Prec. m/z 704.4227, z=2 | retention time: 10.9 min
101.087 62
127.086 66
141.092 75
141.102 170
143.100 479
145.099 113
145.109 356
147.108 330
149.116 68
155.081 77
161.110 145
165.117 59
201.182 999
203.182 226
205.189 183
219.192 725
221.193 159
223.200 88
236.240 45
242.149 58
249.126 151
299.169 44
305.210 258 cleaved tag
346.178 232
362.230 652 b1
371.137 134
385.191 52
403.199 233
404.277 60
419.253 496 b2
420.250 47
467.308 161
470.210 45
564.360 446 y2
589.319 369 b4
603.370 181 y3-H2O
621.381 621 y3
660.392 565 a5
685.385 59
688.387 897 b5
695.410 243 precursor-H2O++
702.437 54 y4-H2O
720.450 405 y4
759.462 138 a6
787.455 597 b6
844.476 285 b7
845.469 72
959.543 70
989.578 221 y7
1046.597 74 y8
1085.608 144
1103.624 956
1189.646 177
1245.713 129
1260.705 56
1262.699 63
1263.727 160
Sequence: (+304.21)-GGP(+15.99)GVVGP(+15.99)K(+304.21)
Estimated probability: 0.75
Observed mass: 1406.831 Da

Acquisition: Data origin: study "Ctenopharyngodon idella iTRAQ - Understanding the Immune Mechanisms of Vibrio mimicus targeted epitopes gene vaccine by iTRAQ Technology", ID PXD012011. The sample comes from Ctenopharyngodon idella. Protease used: trypsin. The experiment used Q Exactive as its mass spectrometer.